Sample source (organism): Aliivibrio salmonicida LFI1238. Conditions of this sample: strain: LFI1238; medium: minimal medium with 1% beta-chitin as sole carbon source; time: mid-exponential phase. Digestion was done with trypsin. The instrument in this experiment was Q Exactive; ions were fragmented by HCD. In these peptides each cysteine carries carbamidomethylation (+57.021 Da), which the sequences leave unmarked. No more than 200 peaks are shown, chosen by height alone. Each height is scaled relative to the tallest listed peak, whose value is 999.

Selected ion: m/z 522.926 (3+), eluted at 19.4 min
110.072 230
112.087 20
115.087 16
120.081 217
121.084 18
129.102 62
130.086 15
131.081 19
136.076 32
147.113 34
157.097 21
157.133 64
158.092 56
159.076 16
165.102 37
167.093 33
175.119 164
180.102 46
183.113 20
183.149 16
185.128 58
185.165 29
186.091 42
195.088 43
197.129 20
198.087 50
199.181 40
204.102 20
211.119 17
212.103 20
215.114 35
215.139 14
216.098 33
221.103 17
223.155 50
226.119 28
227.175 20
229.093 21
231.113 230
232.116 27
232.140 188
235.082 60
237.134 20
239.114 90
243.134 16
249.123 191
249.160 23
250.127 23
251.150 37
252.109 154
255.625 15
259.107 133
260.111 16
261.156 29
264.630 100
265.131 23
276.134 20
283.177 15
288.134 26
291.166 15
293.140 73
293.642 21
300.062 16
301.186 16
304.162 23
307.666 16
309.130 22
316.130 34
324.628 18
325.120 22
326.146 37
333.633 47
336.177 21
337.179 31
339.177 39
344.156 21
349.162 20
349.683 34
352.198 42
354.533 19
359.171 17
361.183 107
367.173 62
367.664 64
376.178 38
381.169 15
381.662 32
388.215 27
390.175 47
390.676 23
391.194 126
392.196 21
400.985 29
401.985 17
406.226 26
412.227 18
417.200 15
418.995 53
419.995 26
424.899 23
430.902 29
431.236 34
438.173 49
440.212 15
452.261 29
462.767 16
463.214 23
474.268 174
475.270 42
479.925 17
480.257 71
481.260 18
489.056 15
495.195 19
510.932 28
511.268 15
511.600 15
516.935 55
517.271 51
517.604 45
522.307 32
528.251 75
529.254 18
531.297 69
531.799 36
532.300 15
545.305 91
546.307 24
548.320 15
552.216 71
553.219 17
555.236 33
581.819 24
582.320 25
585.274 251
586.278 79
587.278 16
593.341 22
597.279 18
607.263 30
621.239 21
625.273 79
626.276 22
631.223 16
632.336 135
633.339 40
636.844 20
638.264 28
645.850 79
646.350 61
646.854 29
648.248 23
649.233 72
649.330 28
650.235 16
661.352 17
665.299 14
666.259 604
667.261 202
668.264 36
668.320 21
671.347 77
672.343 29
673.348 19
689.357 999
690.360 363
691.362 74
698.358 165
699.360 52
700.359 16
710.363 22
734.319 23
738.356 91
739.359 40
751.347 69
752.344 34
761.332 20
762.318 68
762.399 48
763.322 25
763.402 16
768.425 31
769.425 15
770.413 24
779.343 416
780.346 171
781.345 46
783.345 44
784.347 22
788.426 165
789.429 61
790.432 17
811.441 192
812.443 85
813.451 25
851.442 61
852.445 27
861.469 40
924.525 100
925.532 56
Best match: NHGEGGNLVGSALEGR
Estimated probability: 99%
Formula: C63H103N23O24
Share of listed intensity explained: 52%
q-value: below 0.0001
Measured neutral mass: 1565.756 Da
Ions assigned:
110.072	Imm-H
112.087	Imm-R-NH3
129.102	internal-VG-CO
131.081	internal-SA-CO
157.097	internal-VG
157.133	internal-AL-CO
158.092	y1-NH3
159.076	internal-SA
167.093	internal-HG-CO
175.119	y1
185.128	internal-AL
195.088	internal-HG
198.087	internal-GSA-H2O
215.114	y2-NH3
215.139	internal-LE-CO
216.098	internal-GSA
229.093	internal-GGN
232.140	y2
235.082	b2-NH3
243.134	internal-LE
252.109	b2
307.666	y6-H2O++
309.130	b3
324.628	b7-H2O++
325.120	b7-NH3++
333.633	b7++
336.177	y7-H2O++
344.156	y3-NH3
361.183	y3
381.169	b8-H2O++
381.662	b8-NH3++
390.175	b8++
390.676	b8++ M+1
438.173	b4
474.268	y4
475.270	y4 M+1
495.195	b5
545.305	y5
546.307	y5 M+1
552.216	b6
553.219	b6 M+1
632.336	y6
633.339	y6 M+1
638.264	a7
648.248	b7-H2O
649.233	b7-NH3
649.330	y14-H2O++
650.235	b7-NH3 M+1
666.259	b7
667.261	b7 M+1
668.264	b7 M+2
668.320	b14++
671.347	y7-H2O
689.357	y7
690.360	y7 M+1
691.362	y7 M+2
751.347	a8
752.344	a8 M+1
761.332	b8-H2O
762.318	b8-NH3
763.322	b8-NH3 M+1
770.413	y8-H2O
779.343	b8
780.346	b8 M+1
781.345	b8 M+2
788.426	y8
789.429	y8 M+1
790.432	y8 M+2
Further peaks fit a co-eluting peptide: EFGATHIIIGHSER, 3+, precursor 522.94. Ions: y2 304.162, y3 391.194, y4 528.251, y5 585.274, y6 698.358, y7 811.441, y8 924.525